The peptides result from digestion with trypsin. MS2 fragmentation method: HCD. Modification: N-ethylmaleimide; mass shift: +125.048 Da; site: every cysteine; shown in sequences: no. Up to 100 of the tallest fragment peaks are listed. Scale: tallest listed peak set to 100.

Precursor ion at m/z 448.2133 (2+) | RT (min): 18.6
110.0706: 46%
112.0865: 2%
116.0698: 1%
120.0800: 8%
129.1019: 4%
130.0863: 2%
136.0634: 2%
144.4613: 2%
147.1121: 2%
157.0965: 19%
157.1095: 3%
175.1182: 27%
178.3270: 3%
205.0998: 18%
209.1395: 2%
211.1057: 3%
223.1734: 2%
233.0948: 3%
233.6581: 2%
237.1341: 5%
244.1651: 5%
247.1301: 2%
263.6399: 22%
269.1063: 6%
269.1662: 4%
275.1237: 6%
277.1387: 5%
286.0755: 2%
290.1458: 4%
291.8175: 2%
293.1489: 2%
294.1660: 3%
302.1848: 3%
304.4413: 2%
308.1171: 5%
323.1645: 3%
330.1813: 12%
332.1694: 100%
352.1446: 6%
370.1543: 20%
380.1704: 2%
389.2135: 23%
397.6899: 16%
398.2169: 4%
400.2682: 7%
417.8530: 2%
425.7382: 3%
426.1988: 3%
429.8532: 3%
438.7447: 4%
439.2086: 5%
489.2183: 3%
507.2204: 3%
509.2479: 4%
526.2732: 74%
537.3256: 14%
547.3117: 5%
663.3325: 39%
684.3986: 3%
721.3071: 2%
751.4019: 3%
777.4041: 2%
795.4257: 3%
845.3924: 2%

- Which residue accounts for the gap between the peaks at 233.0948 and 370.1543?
  The spacing of 137.0595 matches histidine (H), whose residue mass is 137.0589.

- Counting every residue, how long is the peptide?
  7 residues.

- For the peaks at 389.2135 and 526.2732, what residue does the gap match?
  The step is 137.0597; histidine (H) has residue mass 137.0589 and matches it.

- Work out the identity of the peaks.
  [(175.1182, "y1 +R"), (290.1458, "y2 +D"), (389.2135, "y3 +V"), (526.2732, "y4 +H"), (263.6399, "y4 2+"), (663.3325, "y5 +H"), (332.1694, "y5 2+"), (397.6899, "y6 2+ +M"), (233.0948, "b2 +TM"), (370.1543, "b3 +H"), (721.3071, "b6 +HVD"), (157.1095, "y1-H2O"), (509.2479, "y4-NH3"), (323.1645, "y5-H2O 2+"), (352.1446, "b3-H2O"), (205.0998, "a2"), (439.2086, "precursor-H2O 2+"), (209.1395, "internal-HV-CO"), (237.1341, "internal-HV"), (247.1301, "internal-HH-CO"), (269.1063, "internal-MH"), (275.1237, "internal-HH"), (489.2183, "internal-HHVD"), (110.0706, "immonium H"), (112.0865, "immonium R-NH3")]

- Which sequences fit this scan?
  TMHHVDR
Reliability: 99%
Competing matches: none in contention

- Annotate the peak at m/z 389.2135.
  m/z 389.2135 is y3: the last 3 residues (VDR), charge 1+.

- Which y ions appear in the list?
  y1, y2, y3, y4, y5 and y6.

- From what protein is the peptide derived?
  Arginase (Rt10032_c06g2924, A0A511KEV7, Rhodotorula toruloides), residues 213 to 219 (shared; other genes: 2).